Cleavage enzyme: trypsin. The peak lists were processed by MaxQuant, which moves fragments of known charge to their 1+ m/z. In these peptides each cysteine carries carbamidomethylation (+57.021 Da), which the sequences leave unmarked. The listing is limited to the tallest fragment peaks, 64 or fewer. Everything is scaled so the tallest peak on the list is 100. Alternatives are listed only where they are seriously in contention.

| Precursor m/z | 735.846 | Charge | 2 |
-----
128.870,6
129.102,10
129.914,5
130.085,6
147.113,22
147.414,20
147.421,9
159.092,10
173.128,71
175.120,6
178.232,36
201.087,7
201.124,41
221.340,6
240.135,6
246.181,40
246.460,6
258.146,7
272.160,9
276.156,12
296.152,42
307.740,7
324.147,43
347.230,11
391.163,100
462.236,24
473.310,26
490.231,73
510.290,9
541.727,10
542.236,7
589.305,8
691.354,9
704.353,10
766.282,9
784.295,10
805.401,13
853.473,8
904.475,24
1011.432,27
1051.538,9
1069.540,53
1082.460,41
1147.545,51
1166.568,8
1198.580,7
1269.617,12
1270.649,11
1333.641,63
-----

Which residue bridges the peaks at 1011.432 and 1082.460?
Observed 71.028, residue mass 71.037, matched to alanine (A).

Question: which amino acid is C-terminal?
It is lysine (K).

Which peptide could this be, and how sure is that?
HWDEESLNALEK
Confidence: very strong, 99%
Alternative assignments: -

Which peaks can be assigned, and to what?
y1 147.113, y2 276.156, y10 1147.545, y11 1333.641, b2 324.147, b6 784.295, b8 1011.432, b9 1082.460, b9(2+) 541.727, y1-18 129.102, y1-17 130.085, y2-18 258.146, b6-18 766.282, a2 296.152, W immonium 159.092